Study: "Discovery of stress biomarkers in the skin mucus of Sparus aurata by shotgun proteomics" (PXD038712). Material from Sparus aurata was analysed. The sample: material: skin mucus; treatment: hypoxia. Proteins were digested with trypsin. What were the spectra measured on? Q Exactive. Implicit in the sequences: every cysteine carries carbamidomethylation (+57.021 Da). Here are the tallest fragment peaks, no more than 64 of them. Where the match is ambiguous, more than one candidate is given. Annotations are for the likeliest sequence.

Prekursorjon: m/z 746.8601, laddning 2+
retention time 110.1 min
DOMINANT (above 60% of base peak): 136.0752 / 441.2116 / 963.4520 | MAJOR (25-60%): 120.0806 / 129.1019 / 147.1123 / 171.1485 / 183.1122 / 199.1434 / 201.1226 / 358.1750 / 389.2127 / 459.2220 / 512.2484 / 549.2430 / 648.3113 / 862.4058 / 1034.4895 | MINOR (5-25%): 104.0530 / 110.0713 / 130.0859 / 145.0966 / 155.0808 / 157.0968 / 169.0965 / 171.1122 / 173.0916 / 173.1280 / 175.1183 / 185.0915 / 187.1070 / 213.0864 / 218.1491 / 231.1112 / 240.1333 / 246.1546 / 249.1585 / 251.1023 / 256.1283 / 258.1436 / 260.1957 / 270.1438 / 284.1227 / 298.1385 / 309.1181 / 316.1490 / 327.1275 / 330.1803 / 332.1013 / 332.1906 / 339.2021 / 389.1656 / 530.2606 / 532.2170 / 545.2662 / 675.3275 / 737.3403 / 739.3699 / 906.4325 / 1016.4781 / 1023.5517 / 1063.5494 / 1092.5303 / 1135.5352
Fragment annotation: 147.1123 y1 +K, 218.1491 y2 +A, 332.1906 y3 +N, 389.2127 y4 +G, 549.2430 y5 +C, 648.3113 y6 +V, 862.4058 y8 +DV, 963.4520 y9 +T, 1034.4895 y10 +A, 1135.5352 y11 +T, 358.1750 b3 +[Gln->pyro-Glu]-QFV, 459.2220 b4 +T, 530.2606 b5 +A, 129.1019 y1-H2O, 130.0859 y1-NH3, 201.1226 y2-NH3, 532.2170 y5-NH3, 1016.4781 y10-H2O, 441.2116 b4-H2O, 512.2484 b5-H2O, 231.1112 a2, 330.1803 a3, 145.0966 int. TA-CO, 155.0808 int. TA-H2O, 171.1485 int. VV-CO, 173.0916 int. TA, 199.1434 int. VV, 298.1385 int. TDV-H2O, 316.1490 int. TDV, 332.1013 int. CGN, 389.1656 int. TATD, 120.0806 imm F
Proposed peptide: [Gln->pyro-Glu]-QFVTATDVVCGNAK (high)
PTMs: cyclisation to pyroglutamate on the N-terminus; Chemical formula: C64H101N17O22S; Calculated monoisotopic mass: 1491.7028 Da; Error: +1.9 ppm; Matched intensity: 67%; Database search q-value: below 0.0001